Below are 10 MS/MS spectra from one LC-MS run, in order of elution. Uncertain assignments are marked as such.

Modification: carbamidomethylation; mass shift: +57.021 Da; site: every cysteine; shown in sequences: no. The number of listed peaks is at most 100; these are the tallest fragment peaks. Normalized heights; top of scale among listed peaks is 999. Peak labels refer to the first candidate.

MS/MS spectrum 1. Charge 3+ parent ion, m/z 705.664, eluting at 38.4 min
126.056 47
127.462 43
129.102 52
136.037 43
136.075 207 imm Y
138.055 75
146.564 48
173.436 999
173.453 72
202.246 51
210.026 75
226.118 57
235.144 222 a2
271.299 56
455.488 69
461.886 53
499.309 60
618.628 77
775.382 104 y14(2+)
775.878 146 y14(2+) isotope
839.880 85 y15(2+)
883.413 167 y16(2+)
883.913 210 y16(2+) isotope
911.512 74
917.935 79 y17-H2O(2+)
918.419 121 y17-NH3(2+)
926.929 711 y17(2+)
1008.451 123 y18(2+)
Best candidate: VYSSESSTHSGTSFTERPR
Match probability: 90%
Formula: C88H135N27O34 | Bonds covered: 5 of 18 | Protein's organism: Mus musculus | Measured neutral mass: 2113.970 Da

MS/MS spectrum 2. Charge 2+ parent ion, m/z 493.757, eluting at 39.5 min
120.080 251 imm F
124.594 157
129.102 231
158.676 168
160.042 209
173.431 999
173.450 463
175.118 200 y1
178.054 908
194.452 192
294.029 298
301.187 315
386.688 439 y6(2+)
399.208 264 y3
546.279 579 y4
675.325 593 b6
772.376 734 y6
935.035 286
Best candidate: LTPEFSHR
Match probability: 99%
Formula: C44H67N13O13 | Bonds covered: 5 of 7 | Protein's organism: Mus musculus | Measured neutral mass: 985.499 Da

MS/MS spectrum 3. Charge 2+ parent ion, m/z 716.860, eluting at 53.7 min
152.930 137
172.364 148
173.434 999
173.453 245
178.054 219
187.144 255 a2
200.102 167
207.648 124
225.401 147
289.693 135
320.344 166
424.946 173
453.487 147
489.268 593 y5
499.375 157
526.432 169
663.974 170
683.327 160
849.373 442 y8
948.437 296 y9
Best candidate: TLQAAVACEPSASK
Match probability: 60%
Measured neutral mass: 1431.705 Da

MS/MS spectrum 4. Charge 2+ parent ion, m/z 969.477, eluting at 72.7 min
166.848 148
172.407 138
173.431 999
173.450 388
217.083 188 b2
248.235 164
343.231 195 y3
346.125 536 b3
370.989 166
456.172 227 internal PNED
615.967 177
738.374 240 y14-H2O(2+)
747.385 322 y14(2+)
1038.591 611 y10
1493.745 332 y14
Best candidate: SEEVPNEDPTAQAQVPVK
Match probability: 90%
Formula: C82H132N22O32 | Bonds covered: 5 of 17 | Protein's organism: Mus musculus | Measured neutral mass: 1936.939 Da

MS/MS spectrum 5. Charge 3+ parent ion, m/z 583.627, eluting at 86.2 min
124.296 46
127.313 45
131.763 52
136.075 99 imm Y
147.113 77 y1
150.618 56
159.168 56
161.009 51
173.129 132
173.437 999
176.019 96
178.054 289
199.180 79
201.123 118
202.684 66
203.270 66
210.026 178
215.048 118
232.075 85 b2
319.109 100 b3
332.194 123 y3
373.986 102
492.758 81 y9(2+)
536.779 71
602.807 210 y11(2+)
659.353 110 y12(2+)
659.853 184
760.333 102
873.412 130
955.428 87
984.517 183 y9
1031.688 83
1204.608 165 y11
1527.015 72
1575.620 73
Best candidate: ACSLLGYSSHDLIGQK
Match probability: 90%
Formula: C75H121N21O25S | Bonds covered: 7 of 15 | Protein's organism: Mus musculus | Measured neutral mass: 1747.859 Da

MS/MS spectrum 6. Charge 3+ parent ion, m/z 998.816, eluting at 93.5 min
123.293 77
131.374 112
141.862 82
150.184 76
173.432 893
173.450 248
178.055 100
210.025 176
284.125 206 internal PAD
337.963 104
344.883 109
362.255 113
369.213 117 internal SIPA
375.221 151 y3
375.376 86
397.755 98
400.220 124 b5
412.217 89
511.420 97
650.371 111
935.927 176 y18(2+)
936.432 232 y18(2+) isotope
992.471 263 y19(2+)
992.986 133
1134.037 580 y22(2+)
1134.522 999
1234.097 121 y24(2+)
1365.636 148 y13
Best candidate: LASGAQSIPADIPAHAEGPSSEEEGFAVEK
Match probability: 60%
Measured neutral mass: 2993.426 Da

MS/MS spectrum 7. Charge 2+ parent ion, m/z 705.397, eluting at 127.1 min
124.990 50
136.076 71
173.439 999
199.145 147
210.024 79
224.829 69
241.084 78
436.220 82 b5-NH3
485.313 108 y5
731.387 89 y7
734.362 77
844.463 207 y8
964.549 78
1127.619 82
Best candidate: IGPANLLDMPLGAK
Match probability: 60%
Measured neutral mass: 1408.779 Da

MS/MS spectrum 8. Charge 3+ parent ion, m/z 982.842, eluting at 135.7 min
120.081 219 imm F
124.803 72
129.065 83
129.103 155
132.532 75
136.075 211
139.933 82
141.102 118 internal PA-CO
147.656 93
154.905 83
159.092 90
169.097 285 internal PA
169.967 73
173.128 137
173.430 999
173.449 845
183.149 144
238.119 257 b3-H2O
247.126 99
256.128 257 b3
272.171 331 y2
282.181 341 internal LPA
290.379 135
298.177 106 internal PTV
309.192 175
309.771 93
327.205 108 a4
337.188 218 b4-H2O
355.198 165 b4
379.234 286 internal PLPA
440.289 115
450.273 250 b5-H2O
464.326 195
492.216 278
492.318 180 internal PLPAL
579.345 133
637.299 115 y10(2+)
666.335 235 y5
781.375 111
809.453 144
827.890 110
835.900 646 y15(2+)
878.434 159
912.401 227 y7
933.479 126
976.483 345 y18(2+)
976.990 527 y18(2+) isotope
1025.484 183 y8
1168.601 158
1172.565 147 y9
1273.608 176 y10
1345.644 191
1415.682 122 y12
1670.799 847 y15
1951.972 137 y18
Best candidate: GPTVLTESPLPALPASAATFLMDQHEPR
Match probability: 90%
Formula: C131H208N34O41S | Bonds covered: 11 of 27 | Protein's organism: Mus musculus | Measured neutral mass: 2945.504 Da

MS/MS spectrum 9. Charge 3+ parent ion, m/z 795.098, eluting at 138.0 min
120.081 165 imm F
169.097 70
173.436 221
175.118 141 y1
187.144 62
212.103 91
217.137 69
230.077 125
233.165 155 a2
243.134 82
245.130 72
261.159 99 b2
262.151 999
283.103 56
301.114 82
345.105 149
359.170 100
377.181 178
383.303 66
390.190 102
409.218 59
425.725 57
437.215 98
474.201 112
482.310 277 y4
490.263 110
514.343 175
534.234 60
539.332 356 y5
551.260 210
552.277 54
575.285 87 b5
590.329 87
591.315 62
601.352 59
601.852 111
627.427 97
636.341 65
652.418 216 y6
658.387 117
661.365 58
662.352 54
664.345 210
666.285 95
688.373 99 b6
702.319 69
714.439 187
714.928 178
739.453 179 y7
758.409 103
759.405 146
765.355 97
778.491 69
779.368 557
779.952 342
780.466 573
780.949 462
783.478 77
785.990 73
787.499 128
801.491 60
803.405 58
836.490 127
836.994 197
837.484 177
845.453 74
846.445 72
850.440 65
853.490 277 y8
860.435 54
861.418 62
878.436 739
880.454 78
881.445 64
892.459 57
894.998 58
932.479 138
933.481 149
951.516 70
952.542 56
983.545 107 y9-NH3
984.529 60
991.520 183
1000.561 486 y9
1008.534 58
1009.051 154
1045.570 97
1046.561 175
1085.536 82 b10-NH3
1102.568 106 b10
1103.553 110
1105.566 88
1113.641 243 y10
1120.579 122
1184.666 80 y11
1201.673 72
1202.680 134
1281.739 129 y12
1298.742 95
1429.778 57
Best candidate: LFENALSVNNPALFNSLGPPLR
Match probability: 99%
Formula: C109H171N29O31 | Bonds covered: 13 of 21 | Protein's organism: Mus musculus | Measured neutral mass: 2382.272 Da

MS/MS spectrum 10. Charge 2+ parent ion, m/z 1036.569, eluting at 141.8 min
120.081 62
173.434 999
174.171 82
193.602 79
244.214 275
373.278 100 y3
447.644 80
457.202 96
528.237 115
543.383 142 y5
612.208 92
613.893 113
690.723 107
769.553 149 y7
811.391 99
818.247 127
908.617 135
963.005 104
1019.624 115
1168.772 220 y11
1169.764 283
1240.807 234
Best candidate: LNDCGCLAGQTILLGILLK
Match probability: 60%
Measured neutral mass: 2071.123 Da

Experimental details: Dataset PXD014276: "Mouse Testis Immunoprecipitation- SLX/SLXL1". Source species: Mus musculus. Testis lysate IP with SLX/SLXL1 antibody on protein A Dynabeads, on-bead trypsin digestion, C18 desalting, nano LC (C18 50 cm, 180 min gradient), Orbitrap Fusion, data-dependent CID. Conditions of this sample: material: testis lysate; treatment: SLX/SLXL1 antibody immunoprecipitation. Cleaved with trypsin. Fragmentation | HCD.